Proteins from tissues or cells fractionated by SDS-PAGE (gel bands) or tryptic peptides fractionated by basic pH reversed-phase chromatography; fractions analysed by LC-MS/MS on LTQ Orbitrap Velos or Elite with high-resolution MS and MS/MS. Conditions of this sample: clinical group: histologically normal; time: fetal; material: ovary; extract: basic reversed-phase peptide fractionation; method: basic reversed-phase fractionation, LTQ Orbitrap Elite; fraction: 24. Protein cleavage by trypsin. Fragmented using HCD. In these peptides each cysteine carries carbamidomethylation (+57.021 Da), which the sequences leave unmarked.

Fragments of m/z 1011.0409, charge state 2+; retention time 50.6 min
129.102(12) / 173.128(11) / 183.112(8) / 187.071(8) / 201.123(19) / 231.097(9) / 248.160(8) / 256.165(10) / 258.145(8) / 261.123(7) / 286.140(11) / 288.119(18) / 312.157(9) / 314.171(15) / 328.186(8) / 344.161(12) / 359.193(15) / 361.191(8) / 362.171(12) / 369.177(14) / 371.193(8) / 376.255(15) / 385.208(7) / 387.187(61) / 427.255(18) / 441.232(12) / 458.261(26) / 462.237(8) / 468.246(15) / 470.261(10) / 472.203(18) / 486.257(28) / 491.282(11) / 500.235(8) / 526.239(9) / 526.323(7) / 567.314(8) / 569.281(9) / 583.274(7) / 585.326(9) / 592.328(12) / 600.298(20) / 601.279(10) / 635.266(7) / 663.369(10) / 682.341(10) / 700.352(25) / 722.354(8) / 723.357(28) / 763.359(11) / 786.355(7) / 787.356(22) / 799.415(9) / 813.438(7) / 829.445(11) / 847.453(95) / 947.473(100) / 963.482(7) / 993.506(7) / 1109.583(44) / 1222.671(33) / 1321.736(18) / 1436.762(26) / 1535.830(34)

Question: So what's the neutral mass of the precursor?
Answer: (m/z − 1.00728) × 2 = 2020.067 Da.

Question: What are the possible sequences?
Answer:
#1 VTEGVVDVIVYPSATDKTK | 99%

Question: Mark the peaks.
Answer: 129.10 -> y1-H2O, 173.13 -> a2, 183.11 -> b2-H2O, 187.07 -> EG internal, 201.12 -> b2, 231.10 -> TE internal, 248.16 -> y2, 256.17 -> GVV internal, 261.12 -> YP internal, 286.14 -> EGV internal, 288.12 -> TEG internal, 312.16 -> b3-H2O, 314.17 -> VVD internal, 328.19 -> DVI internal, 359.19 -> a4, 369.18 -> b4-H2O, 371.19 -> GVVD internal, 376.26 -> y3, 385.21 -> EGVV internal, 387.19 -> b4, 427.26 -> VDVI internal, 458.26 -> a5, 468.25 -> b5-H2O, 472.20 -> PSATD internal, 486.26 -> b5, 491.28 -> y4, 567.31 -> b6-H2O, 585.33 -> b6, 592.33 -> y5, 600.30 -> PSATDK internal, 663.37 -> y6, 682.34 -> b7-H2O, 700.35 -> b7, 799.42 -> b8, 829.45 -> y8-H2O, 847.45 -> y8, 1109.58 -> y10, 1222.67 -> y11, 1321.74 -> y12, 1436.76 -> y13, 1535.83 -> y14

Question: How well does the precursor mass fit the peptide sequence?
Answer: The computed m/z is 1011.0437; the error is therefore -2.8 ppm.

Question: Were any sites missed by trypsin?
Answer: 1 found, after K17.

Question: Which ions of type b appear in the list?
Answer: b2, b4, b5, b6, b7 and b8.